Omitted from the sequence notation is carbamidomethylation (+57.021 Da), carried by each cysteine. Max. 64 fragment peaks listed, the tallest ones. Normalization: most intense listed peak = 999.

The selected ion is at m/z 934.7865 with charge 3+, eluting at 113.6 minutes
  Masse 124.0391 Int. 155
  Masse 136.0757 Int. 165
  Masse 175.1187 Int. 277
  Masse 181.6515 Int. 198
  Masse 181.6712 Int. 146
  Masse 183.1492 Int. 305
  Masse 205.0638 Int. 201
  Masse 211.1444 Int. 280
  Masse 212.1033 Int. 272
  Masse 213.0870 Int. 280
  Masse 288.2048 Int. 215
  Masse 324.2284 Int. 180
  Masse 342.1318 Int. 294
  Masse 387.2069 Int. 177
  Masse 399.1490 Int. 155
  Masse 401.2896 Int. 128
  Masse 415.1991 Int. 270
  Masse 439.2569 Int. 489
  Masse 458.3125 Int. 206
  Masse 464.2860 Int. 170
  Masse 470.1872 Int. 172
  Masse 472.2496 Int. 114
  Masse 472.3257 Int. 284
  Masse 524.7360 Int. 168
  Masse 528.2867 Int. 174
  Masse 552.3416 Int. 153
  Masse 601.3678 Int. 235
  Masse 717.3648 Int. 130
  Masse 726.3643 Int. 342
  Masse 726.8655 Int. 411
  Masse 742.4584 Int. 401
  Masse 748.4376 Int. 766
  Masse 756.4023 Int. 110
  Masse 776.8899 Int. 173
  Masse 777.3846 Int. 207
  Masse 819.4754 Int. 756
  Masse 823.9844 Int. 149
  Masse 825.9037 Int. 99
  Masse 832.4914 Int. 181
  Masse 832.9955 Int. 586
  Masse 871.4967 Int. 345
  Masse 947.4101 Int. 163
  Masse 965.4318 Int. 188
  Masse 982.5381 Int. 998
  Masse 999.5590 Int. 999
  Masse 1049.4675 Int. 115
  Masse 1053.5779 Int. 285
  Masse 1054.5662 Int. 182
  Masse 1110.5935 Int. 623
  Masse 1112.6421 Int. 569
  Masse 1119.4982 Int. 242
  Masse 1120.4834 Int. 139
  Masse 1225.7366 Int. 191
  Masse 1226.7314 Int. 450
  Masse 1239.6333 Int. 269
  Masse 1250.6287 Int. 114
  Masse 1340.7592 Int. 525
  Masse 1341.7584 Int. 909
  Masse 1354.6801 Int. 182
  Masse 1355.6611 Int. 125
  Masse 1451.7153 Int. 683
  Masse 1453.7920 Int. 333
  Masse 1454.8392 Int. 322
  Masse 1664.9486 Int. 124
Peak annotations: y1 = 175.1187; y2 = 288.2048; y3 = 401.2896; y4 = 472.3257; y5 = 601.3678; y6 = 748.4376; y7 = 819.4754; y8 = 982.5381; y9 = 1053.5779; y10 = 1110.5935; y11 = 1239.6333; y12 = 1354.6801; y13 = 1451.7153; y13^2 = 726.3643; y14^2 = 776.8899; b5 = 472.2496; b9 = 965.4318; y13-H2O^2 = 717.3648; b3-H2O = 212.1033; b9-H2O = 947.4101; b11-H2O = 1119.4982; b11-NH3 = 1120.4834; internal PDE = 342.1318; internal PDEG = 399.1490; internal PDEGA = 470.1872; Y immonium = 136.0757; y13^2 M+1 = 726.8655; y14^2 M+1 = 777.3846
Likeliest peptide: ASALEESNYTAITPDEGAYAFEALLR
Posterior probability: 0.99
Runners-up: none close
Mods: none; Formula: C124H188N30O44; Theoretical neutral mass: 2801.3396 Da; Error: -0.7 ppm; Intensity explained: 46%; Cleavages seen: 16 of 25; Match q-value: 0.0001; From protein: Phthioceranic/hydroxyphthioceranic acid synthase (pks2, P9WQE9); Residues whose order the peaks leave open: A1-E5, E6-Y9, T10-I12
Probably mixed in: GM(+15.99)PLLDLIQEGNLGLIR, charge 2, m/z 934.52; its peaks: b2 = 205.0638; b4 = 415.1991; y4 = 458.3125; b5 = 528.2867; y7 = 742.4584; b7 = 756.4023; y8 = 871.4967; y9 = 999.5590; y10 = 1112.6421; y11 = 1225.7366; y12 = 1340.7592

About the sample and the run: Organism(s): Mycobacterium tuberculosis H37Rv. The digesting enzyme was trypsin. Tandem mass spectra were obtained on Orbitrap Eclipse.